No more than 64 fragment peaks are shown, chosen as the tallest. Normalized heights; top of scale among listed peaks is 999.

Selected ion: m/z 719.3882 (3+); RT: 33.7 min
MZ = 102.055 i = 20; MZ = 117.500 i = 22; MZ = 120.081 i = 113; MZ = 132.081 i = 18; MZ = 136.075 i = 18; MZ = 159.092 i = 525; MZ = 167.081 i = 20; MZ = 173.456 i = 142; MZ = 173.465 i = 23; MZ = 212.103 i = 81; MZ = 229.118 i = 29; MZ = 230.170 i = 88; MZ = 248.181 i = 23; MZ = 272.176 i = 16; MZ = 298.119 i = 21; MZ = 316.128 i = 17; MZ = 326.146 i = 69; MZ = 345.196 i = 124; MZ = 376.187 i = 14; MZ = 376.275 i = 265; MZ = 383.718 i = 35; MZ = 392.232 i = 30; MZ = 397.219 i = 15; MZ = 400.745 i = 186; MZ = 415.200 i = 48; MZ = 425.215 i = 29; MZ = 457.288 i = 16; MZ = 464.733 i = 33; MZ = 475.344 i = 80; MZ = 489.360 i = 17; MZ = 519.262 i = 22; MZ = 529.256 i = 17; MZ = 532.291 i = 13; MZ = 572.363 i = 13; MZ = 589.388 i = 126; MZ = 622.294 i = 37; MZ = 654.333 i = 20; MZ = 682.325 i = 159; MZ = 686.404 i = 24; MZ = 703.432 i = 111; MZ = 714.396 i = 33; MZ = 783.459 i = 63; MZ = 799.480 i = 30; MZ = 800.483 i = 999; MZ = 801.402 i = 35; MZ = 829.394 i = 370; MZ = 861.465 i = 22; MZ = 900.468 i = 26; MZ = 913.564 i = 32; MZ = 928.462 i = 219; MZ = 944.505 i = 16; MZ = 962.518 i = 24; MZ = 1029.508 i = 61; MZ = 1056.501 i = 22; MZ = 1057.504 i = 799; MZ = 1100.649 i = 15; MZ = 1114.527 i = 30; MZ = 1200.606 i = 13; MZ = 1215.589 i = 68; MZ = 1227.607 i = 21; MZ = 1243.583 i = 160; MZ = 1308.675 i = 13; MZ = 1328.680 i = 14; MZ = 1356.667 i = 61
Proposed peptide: (+229.16)-N(+0.98)SSYFVEWIPNNVK(+229.16)
Est. probability: 0.99
Modified residues: a TMT 6/10/11-plex tag on the N-terminus, deamidation on N1 and a TMT 6/10/11-plex tag on K14
Monoisotopic mass: 2155.1356 Da
Precursor mass error: +3.3 ppm
Share of listed intensity explained: 89%
Backbone bonds with an ion: 12 of 13
Measured neutral mass: 2155.143 Da
Assignments: E immonium 102.06 | F immonium 120.08 | Y immonium 136.08 | W immonium 159.09 | internal PN 212.10 | internal VE 229.12 | tag ion 230.17 | internal EW-H2O 298.12 | internal EW 316.13 | internal PNN 326.15 | b1 345.20 | internal FVE 376.19 | y1 376.28 | y5-NH3^2 392.23 | y5^2 400.75 | b2-NH3 415.20 | internal PNNV 425.22 | y6^2 457.29 | y2 475.34 | b3 519.26 | y3-NH3 572.36 | y3 589.39 | a4 654.33 | b4 682.33 | y4-NH3 686.40 | y4 703.43 | y5-NH3 783.46 | y5 800.48 | a5 801.40 | b5 829.39 | a6 900.47 | y6 913.56 | b6 928.46 | a7 1029.51 | b7 1057.50 | a8 1215.59 | b8 1243.58 | a9 1328.68 | b9 1356.67

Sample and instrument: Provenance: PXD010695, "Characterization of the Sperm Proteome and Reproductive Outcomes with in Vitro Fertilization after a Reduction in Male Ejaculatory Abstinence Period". The origin of the sample is Homo sapiens. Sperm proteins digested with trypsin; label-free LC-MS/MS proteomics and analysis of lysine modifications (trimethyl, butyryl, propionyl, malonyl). Sample details: material: sperm from semen; clinical group: normal. Peptides were produced with trypsin as the protease. Fragment spectra were generated by HCD and measured on Orbitrap Fusion.